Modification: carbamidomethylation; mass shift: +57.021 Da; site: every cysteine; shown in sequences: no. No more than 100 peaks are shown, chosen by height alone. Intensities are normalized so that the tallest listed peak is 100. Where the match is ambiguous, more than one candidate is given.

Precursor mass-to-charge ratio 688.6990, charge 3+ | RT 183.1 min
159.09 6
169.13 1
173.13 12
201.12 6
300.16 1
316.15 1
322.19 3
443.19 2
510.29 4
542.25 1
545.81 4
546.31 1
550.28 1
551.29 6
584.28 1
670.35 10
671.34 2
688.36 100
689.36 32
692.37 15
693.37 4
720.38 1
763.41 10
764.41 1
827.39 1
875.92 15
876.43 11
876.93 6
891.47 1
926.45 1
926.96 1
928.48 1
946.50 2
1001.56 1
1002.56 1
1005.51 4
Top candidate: GVGDKLFAGTINQAGALEFR, fairly confident, 90%
Modified residues: none; Molecular formula: C92H146N26O28; Explained intensity: 18%; Backbone bonds with an ion: 6 of 19; Protein's organism: Pseudomonas putida
Peak labels:
692.37 → y6
763.41 → y7
551.29 → y10-NH3²⁺
1005.51 → y9
693.37 → y6+i
322.19 → y2
946.50 → b10
764.41 → y7+i
546.31 → y4-H2O
891.47 → y8
928.48 → b10-H2O

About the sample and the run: This one is from Pseudomonas putida KT2440. The sample: strain: PaW85 (KT2440 isogenic); material: whole cells; genotype: truA deletion; medium: M9 glucose + casamino acids; time: mid-log phase. Proteolytic enzyme: trypsin. Instrument: LTQ Orbitrap XL.